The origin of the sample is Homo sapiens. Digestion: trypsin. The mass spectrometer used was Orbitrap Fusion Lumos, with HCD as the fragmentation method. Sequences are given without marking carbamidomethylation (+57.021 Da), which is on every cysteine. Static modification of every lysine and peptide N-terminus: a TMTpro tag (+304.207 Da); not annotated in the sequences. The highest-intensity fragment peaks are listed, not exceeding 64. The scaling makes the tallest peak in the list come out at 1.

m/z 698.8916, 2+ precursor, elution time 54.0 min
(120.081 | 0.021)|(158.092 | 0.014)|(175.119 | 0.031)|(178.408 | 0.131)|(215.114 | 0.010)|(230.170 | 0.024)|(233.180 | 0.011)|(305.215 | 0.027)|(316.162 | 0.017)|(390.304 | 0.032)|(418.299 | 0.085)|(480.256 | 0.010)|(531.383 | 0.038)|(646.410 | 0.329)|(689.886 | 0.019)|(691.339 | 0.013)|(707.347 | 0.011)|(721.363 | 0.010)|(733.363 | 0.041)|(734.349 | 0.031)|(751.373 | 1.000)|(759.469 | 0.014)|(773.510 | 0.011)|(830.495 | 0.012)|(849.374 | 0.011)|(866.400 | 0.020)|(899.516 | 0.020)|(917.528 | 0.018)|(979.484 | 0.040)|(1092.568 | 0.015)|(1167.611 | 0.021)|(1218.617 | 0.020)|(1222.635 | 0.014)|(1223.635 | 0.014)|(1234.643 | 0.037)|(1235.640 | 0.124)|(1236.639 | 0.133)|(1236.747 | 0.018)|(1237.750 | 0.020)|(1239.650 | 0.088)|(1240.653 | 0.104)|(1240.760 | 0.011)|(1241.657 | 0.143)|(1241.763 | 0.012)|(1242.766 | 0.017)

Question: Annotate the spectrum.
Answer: 120.081 -> F immonium, 158.092 -> y1-NH3, 175.119 -> y1, 215.114 -> y2-NH3, 305.215 -> cleaved tag, 316.162 -> y3-NH3, 390.304 -> a1, 418.299 -> b1, 480.256 -> y4, 531.383 -> b2, 646.410 -> b3, 689.886 -> parent-H2O 2+, 733.363 -> y7-H2O, 734.349 -> y7-NH3, 751.373 -> y7, 830.495 -> b5, 849.374 -> y8-NH3, 866.400 -> y8, 899.516 -> b6-H2O, 917.528 -> b6, 979.484 -> y9

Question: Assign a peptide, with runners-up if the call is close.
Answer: LLDPSSFTGR
Match confidence: very strong, 99%
Competing matches: none in contention

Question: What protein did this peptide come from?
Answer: Adenylosuccinate lyase (ADSL, P30566), residues 443 to 452.

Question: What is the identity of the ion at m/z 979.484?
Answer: The signal at m/z 979.484 corresponds to y9, namely the last 9 residues (LDPSSFTGR), charge 1+.

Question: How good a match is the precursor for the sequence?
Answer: Taking 698.8914 as the calculated m/z, the error equals +0.3 ppm.

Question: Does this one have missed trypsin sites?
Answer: None were missed.